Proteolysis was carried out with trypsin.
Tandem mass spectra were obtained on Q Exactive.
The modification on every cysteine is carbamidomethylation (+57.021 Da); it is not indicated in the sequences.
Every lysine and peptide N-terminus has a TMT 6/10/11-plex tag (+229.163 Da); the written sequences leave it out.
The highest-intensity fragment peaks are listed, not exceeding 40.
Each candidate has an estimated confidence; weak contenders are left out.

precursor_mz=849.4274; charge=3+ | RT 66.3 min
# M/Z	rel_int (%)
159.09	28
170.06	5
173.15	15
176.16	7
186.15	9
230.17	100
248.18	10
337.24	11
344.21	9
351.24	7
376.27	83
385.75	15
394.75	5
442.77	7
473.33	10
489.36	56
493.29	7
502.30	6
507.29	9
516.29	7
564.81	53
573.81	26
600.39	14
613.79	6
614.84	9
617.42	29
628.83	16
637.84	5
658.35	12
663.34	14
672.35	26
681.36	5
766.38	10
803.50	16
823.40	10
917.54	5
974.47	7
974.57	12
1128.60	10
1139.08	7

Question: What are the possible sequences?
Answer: NKS[Phospho]NEDQSMGNWQIK (99%)

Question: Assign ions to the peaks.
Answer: [(159.09, "immonium W"), (230.17, "intact tag"), (344.21, "b1"), (351.24, "b2++"), (376.27, "y1"), (385.75, "b3-H3PO4++"), (442.77, "b4-H3PO4++"), (489.36, "y2"), (507.29, "b5-H3PO4++"), (564.81, "b6-H3PO4++"), (600.39, "y3-NH3"), (613.79, "b6++"), (617.42, "y3"), (628.83, "b7-H3PO4++"), (672.35, "b8-H3PO4++"), (766.38, "b10-H3PO4++"), (803.50, "y4"), (823.40, "b11-H3PO4++"), (917.54, "y5"), (974.57, "y6"), (1128.60, "b6-H3PO4")]

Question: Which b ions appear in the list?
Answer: b1, b2 and b6.

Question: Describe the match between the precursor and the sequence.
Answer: The m/z should be 849.4274 in theory, so the error is 0.0 ppm.